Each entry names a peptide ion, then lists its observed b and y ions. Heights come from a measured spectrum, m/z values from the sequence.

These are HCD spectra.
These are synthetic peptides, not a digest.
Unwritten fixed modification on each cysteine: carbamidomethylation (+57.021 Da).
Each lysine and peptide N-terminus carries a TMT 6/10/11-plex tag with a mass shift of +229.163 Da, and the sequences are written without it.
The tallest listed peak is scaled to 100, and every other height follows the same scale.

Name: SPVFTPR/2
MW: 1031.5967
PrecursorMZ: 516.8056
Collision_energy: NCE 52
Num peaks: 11
175.12 64 y_1
272.17 41 y_2
317.20 100 b_1
373.22 6 y_3
414.26 12 b_2
513.32 76 b_3
520.29 7 y_4
619.36 3 y_5
660.39 12 b_4
716.41 6 y_6
761.44 1 b_5

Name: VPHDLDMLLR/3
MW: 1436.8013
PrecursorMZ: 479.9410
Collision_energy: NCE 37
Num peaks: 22
175.12 27 y_1
282.18 50 b_3(2+)
288.20 6 y_2
329.24 100 b_1
339.69 88 b_4(2+)
396.23 4 b_5(2+)
401.29 11 y_3
426.29 39 b_2
453.75 37 b_6(2+)
506.77 4 y_8(2+)
519.27 2 b_7(2+)
532.33 43 y_4
555.29 2 y_9(2+)
563.35 6 b_3
647.35 40 y_5
678.38 4 b_4
760.44 29 y_6
875.47 33 y_7
906.49 1 b_6
1012.52 2 y_8
1037.53 1 b_7
1109.58 1 y_9

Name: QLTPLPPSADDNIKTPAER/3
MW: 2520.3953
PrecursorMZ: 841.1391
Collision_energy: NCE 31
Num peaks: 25
175.12 26 y_1
358.23 34 b_1
465.78 6 y_6(2+)
471.31 25 b_2
472.25 7 y_4
522.32 4 y_7(2+)
572.36 57 b_3
579.35 57 y_8(2+)
636.86 43 y_9(2+)
729.89 4 y_11(2+)
773.41 7 y_12(2+)
782.50 49 b_5
821.93 9 y_13(2+)
870.46 100 y_14(2+)
927.00 4 y_15(2+)
975.06 8 b_14(2+)
975.53 36 y_16(2+)
1025.58 10 b_15(2+)
1026.05 25 y_17(2+)
1082.59 12 y_18(2+)
1157.68 7 y_8
1174.15 21 b_18(2+)
1249.70 9 b_10
1364.73 11 b_11
1739.91 9 y_14

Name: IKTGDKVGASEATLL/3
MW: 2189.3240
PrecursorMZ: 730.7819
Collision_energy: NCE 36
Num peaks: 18
132.10 12 y_1
245.19 35 y_2
343.25 12 b_1
350.76 8 b_2(2+)
401.28 6 b_3(2+)
429.79 2 b_4(2+)
487.31 47 b_5(2+)
665.94 16 b_6(2+)
700.51 6 b_2
715.47 16 b_7(2+)
743.98 16 b_8(2+)
779.50 22 b_9(2+)
823.02 22 b_10(2+)
887.54 100 b_11(2+)
923.06 80 b_12(2+)
973.58 71 b_13(2+)
1030.12 4 b_14(2+)
1217.73 2 y_10

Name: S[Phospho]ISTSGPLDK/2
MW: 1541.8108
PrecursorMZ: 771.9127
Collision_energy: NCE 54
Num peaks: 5
376.28 100 y_1
397.17 18 b_1
491.30 25 y_2
701.44 9 y_4
758.46 5 y_5

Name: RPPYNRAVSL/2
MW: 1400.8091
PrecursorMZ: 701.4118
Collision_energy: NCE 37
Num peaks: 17
132.10 2 y_1
219.13 11 y_2
318.20 1 y_3
386.27 100 b_1
429.25 1 b_5(2+)
460.25 2 y_8(2+)
507.30 19 b_6(2+)
508.78 5 y_9(2+)
542.81 5 b_7(2+)
592.35 8 b_8(2+)
635.86 9 b_9(2+)
659.38 2 y_6
743.44 1 b_4
822.45 1 y_7
857.48 3 b_5
919.50 4 y_8
1016.55 83 y_9

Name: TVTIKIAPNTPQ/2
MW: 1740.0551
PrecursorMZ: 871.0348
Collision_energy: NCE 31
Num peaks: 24
147.08 6 y_1
244.13 70 y_2
331.22 11 b_1
345.18 13 y_3
430.29 10 b_2
531.33 7 b_3
556.27 30 y_5
557.88 22 b_6(2+)
593.40 74 b_7(2+)
627.31 10 y_6
641.93 3 b_8(2+)
644.42 7 b_4
698.95 35 b_9(2+)
749.47 100 b_10(2+)
798.00 2 b_11(2+)
1001.68 12 b_5
1097.65 4 y_8
1114.76 16 b_6
1185.80 34 b_7
1210.74 1 y_9
1311.78 3 y_10
1396.89 4 b_9
1410.85 2 y_11
1497.94 6 b_10

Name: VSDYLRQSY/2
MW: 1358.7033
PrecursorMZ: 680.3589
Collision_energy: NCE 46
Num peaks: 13
182.08 12 y_1
269.11 3 y_2
329.24 12 b_1
416.27 5 b_2
482.28 2 b_6(2+)
531.30 100 b_3
553.27 4 y_4
666.36 34 y_5
694.36 36 b_4
807.45 10 b_5
829.42 19 y_6
944.45 2 y_7
1031.48 3 y_8

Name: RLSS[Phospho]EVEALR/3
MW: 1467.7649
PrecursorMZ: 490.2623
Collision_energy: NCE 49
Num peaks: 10
175.12 100 y_1
193.64 39 b_1(2+)
250.18 5 b_2(2+)
288.20 12 y_2
293.70 7 b_3(2+)
359.24 36 y_3
386.27 9 b_1
488.28 34 y_4
587.35 15 y_5
716.39 5 y_6

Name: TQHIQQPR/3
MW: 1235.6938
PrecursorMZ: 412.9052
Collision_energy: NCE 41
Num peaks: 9
175.12 24 y_1
272.17 31 y_2
298.67 11 b_3(2+)
331.22 53 b_1
400.23 11 y_3
459.28 100 b_2
528.29 45 y_4
596.34 23 b_3
641.37 24 y_5

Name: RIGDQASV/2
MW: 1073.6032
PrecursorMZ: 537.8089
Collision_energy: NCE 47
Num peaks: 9
118.09 8 y_1
205.12 11 y_2
336.21 100 b_4(2+)
400.23 15 b_5(2+)
435.75 3 b_6(2+)
479.27 2 b_7(2+)
556.38 3 b_3
671.40 22 b_4
799.46 4 b_5

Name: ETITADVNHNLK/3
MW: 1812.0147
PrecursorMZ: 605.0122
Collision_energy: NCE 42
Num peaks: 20
359.21 21 b_1
370.73 16 y_4(2+)
376.28 76 y_1
427.76 2 y_5(2+)
460.26 40 b_2
489.36 60 y_2
573.34 40 b_3
603.40 73 y_3
605.82 5 b_9(2+)
662.84 3 b_10(2+)
674.39 28 b_4
677.39 2 y_10(2+)
740.46 13 y_4
745.43 14 b_5
854.50 6 y_5
860.46 100 b_6
953.57 1 y_6
959.52 14 b_7
1068.60 1 y_7
1073.57 15 b_8